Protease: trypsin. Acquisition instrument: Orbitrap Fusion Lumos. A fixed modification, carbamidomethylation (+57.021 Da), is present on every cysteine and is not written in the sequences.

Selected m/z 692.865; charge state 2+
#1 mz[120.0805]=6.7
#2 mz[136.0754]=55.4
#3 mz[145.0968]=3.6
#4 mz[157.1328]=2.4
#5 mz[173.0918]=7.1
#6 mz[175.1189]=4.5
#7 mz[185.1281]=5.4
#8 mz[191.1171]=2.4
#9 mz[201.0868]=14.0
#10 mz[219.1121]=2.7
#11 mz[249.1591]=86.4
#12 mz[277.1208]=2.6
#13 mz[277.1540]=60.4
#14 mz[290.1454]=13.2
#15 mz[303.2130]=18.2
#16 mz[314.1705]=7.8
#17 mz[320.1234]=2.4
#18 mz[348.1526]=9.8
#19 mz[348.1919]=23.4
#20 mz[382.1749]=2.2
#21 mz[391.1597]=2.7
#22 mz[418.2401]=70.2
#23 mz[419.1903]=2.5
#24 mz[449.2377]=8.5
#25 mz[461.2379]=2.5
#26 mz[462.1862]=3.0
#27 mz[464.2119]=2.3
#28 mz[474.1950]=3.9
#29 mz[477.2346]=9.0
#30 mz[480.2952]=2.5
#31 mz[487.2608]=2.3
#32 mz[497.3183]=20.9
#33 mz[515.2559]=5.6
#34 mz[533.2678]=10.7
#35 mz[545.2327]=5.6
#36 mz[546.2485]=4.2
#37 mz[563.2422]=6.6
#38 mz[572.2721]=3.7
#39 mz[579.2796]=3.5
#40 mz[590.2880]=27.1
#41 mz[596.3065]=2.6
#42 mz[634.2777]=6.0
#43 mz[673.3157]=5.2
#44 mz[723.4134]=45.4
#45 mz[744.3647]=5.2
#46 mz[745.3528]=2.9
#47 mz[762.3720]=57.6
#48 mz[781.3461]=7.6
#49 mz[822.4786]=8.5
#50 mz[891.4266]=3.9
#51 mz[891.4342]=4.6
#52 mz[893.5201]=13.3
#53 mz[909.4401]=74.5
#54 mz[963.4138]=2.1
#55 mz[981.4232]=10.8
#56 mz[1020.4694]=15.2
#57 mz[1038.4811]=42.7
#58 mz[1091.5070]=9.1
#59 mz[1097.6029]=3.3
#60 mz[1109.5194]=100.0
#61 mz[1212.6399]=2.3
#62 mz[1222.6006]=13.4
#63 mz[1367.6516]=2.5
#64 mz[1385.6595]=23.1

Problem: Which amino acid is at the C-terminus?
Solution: R = arginine.

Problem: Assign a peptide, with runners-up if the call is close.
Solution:
1) TADGFAVPEPPKR (99%)

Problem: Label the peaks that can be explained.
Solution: y6 (723.41), y4 (497.32), y2 (303.21), y8 (893.52), y7 (822.48), b2 (173.09), imm(F) (120.08), b6 (563.24), b6-H2O (545.23), y1 (175.12), b5-H2O (474.20), a2 (145.10), y10 (1097.60), y4-NH3 (480.30), y11 (1212.64)

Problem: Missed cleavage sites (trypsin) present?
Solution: Missed after K12; count 1.

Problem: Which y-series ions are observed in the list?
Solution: y1, y2, y4, y6, y7, y8, y10 and y11.